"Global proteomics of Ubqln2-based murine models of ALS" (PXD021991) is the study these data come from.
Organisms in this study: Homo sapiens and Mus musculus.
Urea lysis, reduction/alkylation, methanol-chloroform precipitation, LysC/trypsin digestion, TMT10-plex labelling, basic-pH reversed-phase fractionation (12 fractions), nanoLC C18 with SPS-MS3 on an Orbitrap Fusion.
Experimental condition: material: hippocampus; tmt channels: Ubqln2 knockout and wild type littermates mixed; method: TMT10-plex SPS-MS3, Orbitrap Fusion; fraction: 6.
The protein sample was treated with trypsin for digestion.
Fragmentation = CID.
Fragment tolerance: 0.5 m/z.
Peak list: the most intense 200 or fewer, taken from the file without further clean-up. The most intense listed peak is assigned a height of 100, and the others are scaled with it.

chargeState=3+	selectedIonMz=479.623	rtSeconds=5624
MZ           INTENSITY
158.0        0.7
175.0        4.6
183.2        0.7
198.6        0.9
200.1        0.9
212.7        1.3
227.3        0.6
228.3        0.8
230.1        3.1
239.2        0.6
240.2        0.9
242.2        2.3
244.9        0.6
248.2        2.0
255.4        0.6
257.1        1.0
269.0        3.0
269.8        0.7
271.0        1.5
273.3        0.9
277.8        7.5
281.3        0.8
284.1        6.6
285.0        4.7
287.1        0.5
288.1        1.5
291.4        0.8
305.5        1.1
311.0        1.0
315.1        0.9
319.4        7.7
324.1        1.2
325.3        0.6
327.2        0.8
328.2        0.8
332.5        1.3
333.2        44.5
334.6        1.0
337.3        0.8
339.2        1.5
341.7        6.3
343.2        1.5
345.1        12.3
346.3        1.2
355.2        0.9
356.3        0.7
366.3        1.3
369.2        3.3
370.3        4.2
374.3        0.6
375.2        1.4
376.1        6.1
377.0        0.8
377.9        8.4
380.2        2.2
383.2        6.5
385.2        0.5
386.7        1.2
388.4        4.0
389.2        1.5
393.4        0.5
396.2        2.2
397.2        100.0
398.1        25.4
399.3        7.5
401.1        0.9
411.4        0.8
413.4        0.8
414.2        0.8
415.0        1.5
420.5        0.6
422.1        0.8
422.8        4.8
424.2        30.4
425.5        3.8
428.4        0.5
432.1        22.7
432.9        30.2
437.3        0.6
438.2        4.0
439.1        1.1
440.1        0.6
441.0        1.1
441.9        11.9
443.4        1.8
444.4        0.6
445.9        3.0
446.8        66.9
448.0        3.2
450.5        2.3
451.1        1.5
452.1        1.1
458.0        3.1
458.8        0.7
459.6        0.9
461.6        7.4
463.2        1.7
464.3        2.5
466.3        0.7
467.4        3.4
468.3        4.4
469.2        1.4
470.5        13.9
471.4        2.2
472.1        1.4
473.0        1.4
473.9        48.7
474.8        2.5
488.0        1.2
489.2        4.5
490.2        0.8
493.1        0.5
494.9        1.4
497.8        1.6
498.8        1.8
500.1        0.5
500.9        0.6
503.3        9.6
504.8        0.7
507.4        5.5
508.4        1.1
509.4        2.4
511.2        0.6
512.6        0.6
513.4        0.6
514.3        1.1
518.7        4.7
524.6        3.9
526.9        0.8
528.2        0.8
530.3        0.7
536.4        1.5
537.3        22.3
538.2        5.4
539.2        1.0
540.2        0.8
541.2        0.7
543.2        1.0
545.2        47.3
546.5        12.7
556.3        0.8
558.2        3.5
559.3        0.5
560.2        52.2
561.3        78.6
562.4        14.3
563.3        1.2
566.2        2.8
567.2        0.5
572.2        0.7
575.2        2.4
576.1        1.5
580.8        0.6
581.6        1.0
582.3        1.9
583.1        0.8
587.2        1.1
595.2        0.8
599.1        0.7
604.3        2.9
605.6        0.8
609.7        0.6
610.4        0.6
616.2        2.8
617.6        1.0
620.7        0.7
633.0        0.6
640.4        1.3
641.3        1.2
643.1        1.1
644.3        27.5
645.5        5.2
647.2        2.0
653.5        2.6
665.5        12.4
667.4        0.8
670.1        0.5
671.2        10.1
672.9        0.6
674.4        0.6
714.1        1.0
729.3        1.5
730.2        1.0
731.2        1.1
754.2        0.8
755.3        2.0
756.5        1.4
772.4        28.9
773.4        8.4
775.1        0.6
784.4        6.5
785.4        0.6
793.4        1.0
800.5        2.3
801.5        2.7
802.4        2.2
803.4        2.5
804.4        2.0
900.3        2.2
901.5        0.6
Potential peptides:
* (tmt)-GHLQQVLSGLR | 0.99
Mods: a TMT 6/10/11-plex tag on the N-terminus | Bonds covered: 8 of 10 | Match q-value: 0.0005
Fragment matches: 397.2 b5(2+), 446.8 b6(2+), 473.9 prec-H2O(3+), 545.2 y5, 333.2 b4(2+), 424.2 b2, 772.4 y7, 644.3 y6, 432.1 y4, 537.3 b3, 546.5 b8(2+), 345.1 y3, 441.9 y8-H2O(2+), 503.3 b7(2+), 773.4 y7 isotope, 538.2 b3 isotope, 175.0 y1, 900.3 y8, 396.2 a2